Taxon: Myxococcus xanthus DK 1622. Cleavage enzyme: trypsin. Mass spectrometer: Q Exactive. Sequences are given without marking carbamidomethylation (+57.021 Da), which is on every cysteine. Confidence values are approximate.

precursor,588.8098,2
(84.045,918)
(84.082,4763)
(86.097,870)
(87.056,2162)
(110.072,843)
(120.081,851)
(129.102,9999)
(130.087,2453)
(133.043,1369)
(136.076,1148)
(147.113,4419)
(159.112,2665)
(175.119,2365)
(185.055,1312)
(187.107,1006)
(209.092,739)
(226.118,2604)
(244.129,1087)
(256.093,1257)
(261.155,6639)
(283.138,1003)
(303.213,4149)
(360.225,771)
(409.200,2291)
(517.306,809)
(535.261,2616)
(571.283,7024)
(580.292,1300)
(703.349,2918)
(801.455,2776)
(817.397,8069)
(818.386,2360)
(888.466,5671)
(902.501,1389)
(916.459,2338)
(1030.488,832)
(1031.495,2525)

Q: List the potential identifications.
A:
- GRGYTPANVNK, 0.99

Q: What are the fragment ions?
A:
84.082,K-NH3 immonium
87.056,N immonium
129.102,y1-H2O
130.087,y1-NH3
136.076,Y immonium
147.113,y1
244.129,y2-NH3
261.155,y2
283.138,internal PAN
360.225,y3
409.200,b8++
535.261,b5
580.292,parent-NH3++
703.349,b7
817.397,b8
888.466,y8-H2O
916.459,b9
1030.488,b10

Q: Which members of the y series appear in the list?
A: y1, y2 and y3.

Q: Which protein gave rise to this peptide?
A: DNA-directed RNA polymerase subunit alpha (rpoA, Q1D748), residues 155 to 165.